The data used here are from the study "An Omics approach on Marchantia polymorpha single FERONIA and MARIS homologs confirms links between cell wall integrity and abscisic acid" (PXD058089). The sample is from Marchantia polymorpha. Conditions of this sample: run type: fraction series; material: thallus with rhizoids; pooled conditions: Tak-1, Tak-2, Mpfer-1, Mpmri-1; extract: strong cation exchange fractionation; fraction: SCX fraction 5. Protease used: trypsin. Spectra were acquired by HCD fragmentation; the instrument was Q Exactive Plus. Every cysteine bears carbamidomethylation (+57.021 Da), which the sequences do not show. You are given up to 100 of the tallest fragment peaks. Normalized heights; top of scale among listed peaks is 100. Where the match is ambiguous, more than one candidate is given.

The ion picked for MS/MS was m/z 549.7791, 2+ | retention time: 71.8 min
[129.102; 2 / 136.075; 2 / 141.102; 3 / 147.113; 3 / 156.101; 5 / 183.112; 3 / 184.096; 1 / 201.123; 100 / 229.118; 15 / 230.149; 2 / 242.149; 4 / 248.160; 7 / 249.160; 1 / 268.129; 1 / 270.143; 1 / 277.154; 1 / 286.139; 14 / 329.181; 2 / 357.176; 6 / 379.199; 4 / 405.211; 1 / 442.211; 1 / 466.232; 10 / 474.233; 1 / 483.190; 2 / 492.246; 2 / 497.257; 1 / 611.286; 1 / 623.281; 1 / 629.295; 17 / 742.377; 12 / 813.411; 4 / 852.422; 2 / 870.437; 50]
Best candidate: DIGAIYSMTK
Probability correct: 0.99
Mods: none
Molecular formula: C48H79N11O16S
Error: +0.9 ppm
Matched intensity: 93%
Backbone bonds with an ion: 8 of 9
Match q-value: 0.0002
From protein: Uncharacterized protein (AXG93_1953s1440, A0A176VQJ9)
Location: 192-201
Protein's organism: Marchantia polymorpha
Measured neutral mass: 1097.544 Da
Order not shown by the fragments: D1-I2
Fragment assignments:
* 129.102 = y1-H2O
* 136.075 = imm(Y)
* 147.113 = y1
* 201.123 = a2
* 229.118 = b2
* 230.149 = y2-H2O
* 242.149 = IGA internal
* 248.160 = y2
* 249.160 = IY-CO internal
* 268.129 = b3-H2O
* 277.154 = IY internal
* 286.139 = b3
* 329.181 = a4
* 357.176 = b4
* 379.199 = y3
* 405.211 = GAIY internal
* 466.232 = y4
* 483.190 = YSMT internal
* 611.286 = y5-H2O
* 629.295 = y5
* 742.377 = y6
* 813.411 = y7
* 852.422 = y8-H2O
* 870.437 = y8